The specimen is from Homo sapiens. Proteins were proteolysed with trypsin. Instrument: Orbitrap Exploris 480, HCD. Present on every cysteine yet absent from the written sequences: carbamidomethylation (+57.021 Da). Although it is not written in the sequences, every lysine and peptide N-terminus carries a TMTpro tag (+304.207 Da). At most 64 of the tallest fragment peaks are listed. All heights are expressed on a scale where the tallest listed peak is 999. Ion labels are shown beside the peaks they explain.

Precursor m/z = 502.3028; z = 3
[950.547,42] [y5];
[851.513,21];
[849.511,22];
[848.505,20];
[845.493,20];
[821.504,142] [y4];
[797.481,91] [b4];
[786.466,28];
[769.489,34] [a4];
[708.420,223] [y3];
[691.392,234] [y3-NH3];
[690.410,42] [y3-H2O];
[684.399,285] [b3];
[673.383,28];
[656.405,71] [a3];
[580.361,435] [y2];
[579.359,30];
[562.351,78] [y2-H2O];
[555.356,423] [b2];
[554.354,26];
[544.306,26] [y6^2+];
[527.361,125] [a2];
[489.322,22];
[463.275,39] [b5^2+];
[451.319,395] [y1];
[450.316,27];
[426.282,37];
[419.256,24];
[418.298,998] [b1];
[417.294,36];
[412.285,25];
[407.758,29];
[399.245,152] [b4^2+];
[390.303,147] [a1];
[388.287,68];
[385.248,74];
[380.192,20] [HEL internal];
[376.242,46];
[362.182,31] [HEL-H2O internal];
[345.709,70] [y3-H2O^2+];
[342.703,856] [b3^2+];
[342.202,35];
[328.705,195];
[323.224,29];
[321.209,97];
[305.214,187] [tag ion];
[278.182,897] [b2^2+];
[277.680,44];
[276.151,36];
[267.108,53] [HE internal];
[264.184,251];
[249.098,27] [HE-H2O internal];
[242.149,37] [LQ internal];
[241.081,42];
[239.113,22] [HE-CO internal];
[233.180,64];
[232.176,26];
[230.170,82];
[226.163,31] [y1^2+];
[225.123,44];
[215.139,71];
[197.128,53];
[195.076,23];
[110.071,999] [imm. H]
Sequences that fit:
#1 LHELQEK (0.85)
Mods: only the fixed ones
Chemical formula: C55[13C]14H115N13[15N]4O19
Calculated monoisotopic mass: 1503.8906 Da
Error: -2.7 ppm
Share of listed intensity explained: 81%